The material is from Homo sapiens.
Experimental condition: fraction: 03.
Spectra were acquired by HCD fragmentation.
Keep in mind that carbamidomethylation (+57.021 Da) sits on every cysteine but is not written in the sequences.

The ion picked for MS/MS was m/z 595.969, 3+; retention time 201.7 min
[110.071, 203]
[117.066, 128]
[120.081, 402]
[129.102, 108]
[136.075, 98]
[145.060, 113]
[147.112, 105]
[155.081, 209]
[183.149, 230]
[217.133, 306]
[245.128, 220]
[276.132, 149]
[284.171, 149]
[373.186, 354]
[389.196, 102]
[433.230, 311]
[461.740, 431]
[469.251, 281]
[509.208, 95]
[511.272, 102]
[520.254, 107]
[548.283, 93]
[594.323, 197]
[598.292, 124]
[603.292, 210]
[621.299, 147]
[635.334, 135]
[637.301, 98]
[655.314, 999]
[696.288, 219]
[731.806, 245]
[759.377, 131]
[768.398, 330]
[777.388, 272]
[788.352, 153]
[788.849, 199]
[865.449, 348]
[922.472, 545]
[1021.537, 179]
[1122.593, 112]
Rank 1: GSPFQFTVGPLGEGGAHK (secure)
Calculated monoisotopic mass: 1784.8846 Da
Intensity explained: 75%
Bonds covered: 12 of 17
Stretches of unproven order: G1-S2, P3-Q5, G14-A16
Peak labels:
655.314: y7
922.472: y10
461.740: y10 2+
120.081: immonium F
373.186: int PFQ
865.449: y9
768.398: y8
433.230: y9 2+
217.133: int PF-CO
469.251: y5
245.128: int PF
155.081: int GP
110.071: immonium H
1021.537: y11
284.171: y2
276.132: int FQ
621.299: int PFQFT
635.334: y13 2+
117.066: a2
598.292: y6
145.060: b2
1122.593: y12
129.102: y1-H2O
520.254: int PFQF
147.112: y1
511.272: y11 2+
637.301: y7-H2O